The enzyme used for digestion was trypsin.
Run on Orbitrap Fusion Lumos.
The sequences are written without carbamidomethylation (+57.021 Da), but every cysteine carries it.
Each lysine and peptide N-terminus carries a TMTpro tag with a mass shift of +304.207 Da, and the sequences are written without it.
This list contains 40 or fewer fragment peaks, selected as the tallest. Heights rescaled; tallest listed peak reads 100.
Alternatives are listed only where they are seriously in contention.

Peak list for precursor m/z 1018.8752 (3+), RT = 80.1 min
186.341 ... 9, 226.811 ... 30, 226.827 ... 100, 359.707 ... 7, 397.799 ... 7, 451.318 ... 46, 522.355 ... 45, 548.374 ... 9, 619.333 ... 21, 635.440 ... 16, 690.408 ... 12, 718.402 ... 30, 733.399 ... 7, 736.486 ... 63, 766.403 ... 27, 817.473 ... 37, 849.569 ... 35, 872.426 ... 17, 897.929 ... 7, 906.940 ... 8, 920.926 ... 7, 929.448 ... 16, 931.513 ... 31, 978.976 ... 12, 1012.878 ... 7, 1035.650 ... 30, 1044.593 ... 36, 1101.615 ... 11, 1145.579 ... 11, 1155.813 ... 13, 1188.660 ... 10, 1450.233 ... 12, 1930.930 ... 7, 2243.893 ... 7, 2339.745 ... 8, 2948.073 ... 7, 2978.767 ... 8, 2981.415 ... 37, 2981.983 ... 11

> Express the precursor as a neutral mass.
M = (m/z − 1.00728) × 3 = 3053.604 Da.

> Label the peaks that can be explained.
y1 451.318, y2 522.355, b3 619.333, y3 635.440, a4 690.408, b4 718.402, y4 736.486, b5 817.473, y5 849.569, b6 931.513, y6 1035.650, b7 1044.593, b8 1101.615, b9 1188.660

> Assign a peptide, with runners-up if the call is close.
GEQVVNIGSQDMNDEVWLTLAK (high)

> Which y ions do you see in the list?
y1, y2, y3, y4, y5 and y6.

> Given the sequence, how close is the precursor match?
Theory gives m/z 1018.8736; the error is then +1.6 ppm.